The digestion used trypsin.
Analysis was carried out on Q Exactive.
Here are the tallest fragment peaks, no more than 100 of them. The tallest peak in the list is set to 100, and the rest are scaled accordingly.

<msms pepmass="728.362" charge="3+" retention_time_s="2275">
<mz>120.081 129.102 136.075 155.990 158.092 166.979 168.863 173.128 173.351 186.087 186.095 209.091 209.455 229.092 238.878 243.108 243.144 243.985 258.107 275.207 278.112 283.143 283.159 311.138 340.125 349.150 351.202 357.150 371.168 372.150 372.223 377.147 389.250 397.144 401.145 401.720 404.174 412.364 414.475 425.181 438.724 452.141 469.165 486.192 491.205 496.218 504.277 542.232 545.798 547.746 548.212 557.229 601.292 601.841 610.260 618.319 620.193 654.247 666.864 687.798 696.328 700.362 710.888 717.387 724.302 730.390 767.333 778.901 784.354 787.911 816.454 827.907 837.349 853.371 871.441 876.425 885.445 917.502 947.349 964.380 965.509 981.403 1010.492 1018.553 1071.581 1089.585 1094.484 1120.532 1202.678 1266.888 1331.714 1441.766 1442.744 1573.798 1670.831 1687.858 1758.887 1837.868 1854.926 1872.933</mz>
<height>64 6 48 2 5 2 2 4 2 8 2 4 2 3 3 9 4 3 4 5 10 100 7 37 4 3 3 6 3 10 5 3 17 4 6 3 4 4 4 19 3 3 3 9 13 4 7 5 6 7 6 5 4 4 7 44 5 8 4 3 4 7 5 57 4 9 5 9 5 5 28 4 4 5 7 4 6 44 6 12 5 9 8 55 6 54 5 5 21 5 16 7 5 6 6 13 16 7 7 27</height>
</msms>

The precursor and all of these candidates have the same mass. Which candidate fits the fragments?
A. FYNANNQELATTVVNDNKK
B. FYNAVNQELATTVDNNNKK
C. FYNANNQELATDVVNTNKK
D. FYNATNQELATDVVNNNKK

Best fit: A

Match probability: 99%
Fragment ions: 120.081 [immonium F]; 129.102 [y1-H2O]; 136.075 [immonium Y]; 158.092 [int NA-CO]; 186.087 [int NA]; 229.092 [int NN]; 243.108 [int NQ]; 243.144 [int NK]; 258.107 [int QE]; 275.207 [y2]; 278.112 [int YN]; 283.143 [a2]; 311.138 [b2]; 349.150 [int YNA]; 357.150 [int NNQ]; 372.150 [int NQE]; 372.223 [y3-NH3]; 389.250 [y3]; 425.181 [b3]; 486.192 [int NNQE]; 496.218 [b4]; 504.277 [y4]; 601.292 [y5-NH3]; 601.841 [y11²⁺]; 610.260 [b5]; 618.319 [y5]; 700.362 [y6-NH3]; 717.387 [y6]; 724.302 [b6]; 730.390 [y13²⁺]; 778.901 [y14-NH3²⁺]; 816.454 [y7]; 871.441 [y16-NH3²⁺]; 917.502 [y8]; 964.380 [b8-NH3]; 981.403 [b8]; 1018.553 [y9]; 1071.581 [y10-H2O]; 1089.585 [y10]; 1094.484 [b9]; 1202.678 [y11]; 1331.714 [y12]; 1441.766 [y13-H2O]; 1442.744 [y13-NH3]; 1670.831 [y15-NH3]; 1687.858 [y15]; 1758.887 [y16]; 1854.926 [y17-H2O]; 1872.933 [y17]